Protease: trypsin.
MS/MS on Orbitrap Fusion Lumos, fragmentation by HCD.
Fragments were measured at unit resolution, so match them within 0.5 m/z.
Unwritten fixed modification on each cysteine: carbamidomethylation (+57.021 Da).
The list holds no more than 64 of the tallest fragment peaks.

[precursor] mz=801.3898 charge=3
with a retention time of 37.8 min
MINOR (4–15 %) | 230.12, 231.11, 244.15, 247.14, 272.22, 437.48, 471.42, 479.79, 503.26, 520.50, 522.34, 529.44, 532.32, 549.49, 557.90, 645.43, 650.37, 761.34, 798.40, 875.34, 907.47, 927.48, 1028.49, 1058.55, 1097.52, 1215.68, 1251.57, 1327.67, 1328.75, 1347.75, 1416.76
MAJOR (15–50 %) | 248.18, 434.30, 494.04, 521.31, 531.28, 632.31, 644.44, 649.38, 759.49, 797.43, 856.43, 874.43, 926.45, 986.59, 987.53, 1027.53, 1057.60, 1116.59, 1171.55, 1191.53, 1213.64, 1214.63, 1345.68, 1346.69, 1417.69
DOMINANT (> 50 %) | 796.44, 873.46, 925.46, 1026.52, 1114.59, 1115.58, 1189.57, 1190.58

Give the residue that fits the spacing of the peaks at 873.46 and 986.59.
The spacing comes out at 113.13. That corresponds to leucine or isoleucine (L/I), residue mass 113.08.

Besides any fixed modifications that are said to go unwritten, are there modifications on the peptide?
No, there is none to report.

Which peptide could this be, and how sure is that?
KGDVMIDNIAGVYTEFQSGETK (0.99)

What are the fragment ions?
{"y2": 248.18, "y4": 434.30, "y5": 521.31, "y6": 649.38, "y7": 796.44, "y8": 925.46, "y9": 1026.52, "y10": 1189.57, "y12": 1345.68, "y13": 1416.76, "b5": 531.28, "b6": 644.44, "b7": 759.49, "b8": 873.46, "b8^2": 437.48, "b9": 986.59, "b9^2": 494.04, "b10": 1057.60, "b10^2": 529.44, "b11": 1114.59, "b11^2": 557.90, "b12": 1213.64, "y6-NH3": 632.31, "y8-H2O": 907.47, "y10-H2O": 1171.55, "y12-H2O": 1327.67, "b8-NH3": 856.43, "y5-H2O or a5": 503.26, "y5+i": 522.34, "b6+i": 645.43, "y6+i": 650.37, "y7+i": 797.43, "b8+i": 874.43, "y8+i": 926.45, "b9+i": 987.53, "y9+i": 1027.53, "b10+i": 1058.55, "b11+i": 1115.58, "y10+i": 1190.58, "b12+i": 1214.63, "y12-H2O+i": 1328.75, "y12+i": 1346.69, "y13+i": 1417.69}

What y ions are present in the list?
y2, y4, y5, y6, y7, y8, y9, y10, y12 and y13.